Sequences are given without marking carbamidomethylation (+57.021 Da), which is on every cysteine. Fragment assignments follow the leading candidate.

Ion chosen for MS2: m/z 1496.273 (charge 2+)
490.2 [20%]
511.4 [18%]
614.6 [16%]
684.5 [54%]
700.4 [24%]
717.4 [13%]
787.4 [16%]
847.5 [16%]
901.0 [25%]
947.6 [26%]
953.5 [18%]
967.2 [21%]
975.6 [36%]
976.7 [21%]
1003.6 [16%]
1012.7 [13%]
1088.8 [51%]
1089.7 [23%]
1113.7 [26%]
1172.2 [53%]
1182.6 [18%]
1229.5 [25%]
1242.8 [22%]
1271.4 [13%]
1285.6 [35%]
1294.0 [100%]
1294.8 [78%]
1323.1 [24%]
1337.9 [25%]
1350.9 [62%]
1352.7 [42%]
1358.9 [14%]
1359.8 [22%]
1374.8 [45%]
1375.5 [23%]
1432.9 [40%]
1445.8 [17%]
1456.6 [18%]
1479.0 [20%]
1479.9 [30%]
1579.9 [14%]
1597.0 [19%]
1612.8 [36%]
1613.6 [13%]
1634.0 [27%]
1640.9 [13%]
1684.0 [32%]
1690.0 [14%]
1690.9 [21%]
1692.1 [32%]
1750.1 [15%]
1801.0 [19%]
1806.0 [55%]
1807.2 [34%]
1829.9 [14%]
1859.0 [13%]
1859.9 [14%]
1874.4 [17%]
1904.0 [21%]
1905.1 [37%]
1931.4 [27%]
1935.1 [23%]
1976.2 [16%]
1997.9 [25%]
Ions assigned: y6 684.5; y7 +Y 847.5; y9 +AG 975.6; y10 +L 1088.8; y13 +NGV 1358.9; y16 +AME 1690.0; y18^2+ +KD 967.2; y25^2+ 1294.0; b15 1634.0; b18 +NGV 1904.0; b12-NH3 1285.6; y9 iso1 976.7; y10 iso1 1089.7
ID: EYIPSVEAGLKDAMENGVLAGYPLIDVK (90%)
Modified residues: none | Calculated mass: 2990.5311 Da | Intensity explained: 25% | Bonds covered: 8 of 27 | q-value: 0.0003 | Protein match: Elongation factor G (fusA, A6QEJ9) | Neutral mass: 2990.531 Da | Order taken from the database: E1-I3, P4-L10, K11-D12, A13-E15, N16-V18, A20-G21, P23-K28

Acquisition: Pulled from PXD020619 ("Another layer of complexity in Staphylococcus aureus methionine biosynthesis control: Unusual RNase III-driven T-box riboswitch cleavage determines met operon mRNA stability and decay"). The sample originates from Staphylococcus aureus subsp. aureus str. Newman. The study examines how a T-box riboswitch and RNase III/RNase J-mediated RNA decay control the methionine biosynthesis operon metICFE-mdh in Staphylococcus aureus. For proteomics, bacteria grown in chemically defined medium without methionine were given methionine and sampled over time, both for label-free protein quantification and for protein half-life determination by a SILAC-style heavy/light arginine and lysine medium switch. The sample: strain: Newman; material: cells; medium: chemically defined medium without methionine; treatment: methionine addition after methionine deprivation; dose: 10 mM methionine. Enzyme used for proteolysis: trypsin. Low-resolution MS/MS; allow 0.5 m/z on fragment masses.